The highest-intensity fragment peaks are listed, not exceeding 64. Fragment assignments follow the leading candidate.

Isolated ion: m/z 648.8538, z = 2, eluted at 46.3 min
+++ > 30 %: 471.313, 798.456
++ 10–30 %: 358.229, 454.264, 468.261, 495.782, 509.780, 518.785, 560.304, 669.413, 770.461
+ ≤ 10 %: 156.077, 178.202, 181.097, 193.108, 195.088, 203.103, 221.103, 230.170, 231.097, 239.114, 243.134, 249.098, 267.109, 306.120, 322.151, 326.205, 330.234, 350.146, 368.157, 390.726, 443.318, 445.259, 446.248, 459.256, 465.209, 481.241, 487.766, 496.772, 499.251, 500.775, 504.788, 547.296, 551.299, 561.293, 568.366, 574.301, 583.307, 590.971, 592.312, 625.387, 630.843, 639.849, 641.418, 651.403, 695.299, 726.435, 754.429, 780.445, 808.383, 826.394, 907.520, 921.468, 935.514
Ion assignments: y4 499.251, y7 +PTE 826.394, b1 +[TMT6plex]-Q 358.229, b2 +L 471.313, b3 +P 568.366, b4 +T 669.413, b5 +E 798.456, b6 +H 935.514, b6^2+ 468.261, b7^2+ +T 518.785, b8^2+ +E 583.307, y2-H2O 243.134, y4-H2O 481.241, y7-H2O 808.383, y8-H2O 921.468, b4-H2O 651.403, b5-H2O 780.445, b6-H2O^2+ 459.256, b7-H2O^2+ 509.780, b8-H2O^2+ 574.301, a1 330.234, a2 443.318, a4 641.418, a5 770.461, a6 907.520, precursor-H2O^2+ 639.849, internal TE-CO 203.103, internal HT-H2O 221.103, internal TE 231.097, internal HT 239.114, internal EH-H2O 249.098, internal EH 267.109, internal TEH-H2O 350.146, internal TEH 368.157, internal PTEH 465.209, internal PTEHTE 695.299, tag ion 230.170
Assignment: [TMT6plex]-QLPTEHTEL (confident)
Mods: a TMT 6/10/11-plex tag on the N-terminus | Elemental formula: C54[13C]4H94N13[15N]O19 | Theoretical neutral mass: 1295.6924 Da | Mass error: +0.5 ppm | Backbone bonds with an ion: 8 of 8 | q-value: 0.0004

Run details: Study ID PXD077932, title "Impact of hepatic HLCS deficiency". Organism(s): Mus musculus. Experimental condition: run type: fraction series; material: liver; genotype: Hlcs floxed; time: 24 h fasted; tmt mix: eGFP-injected control and iCre-injected Hlcs liver knockout; fraction: 23. Digestion: trypsin. Acquisition: HCD on Orbitrap Fusion Lumos.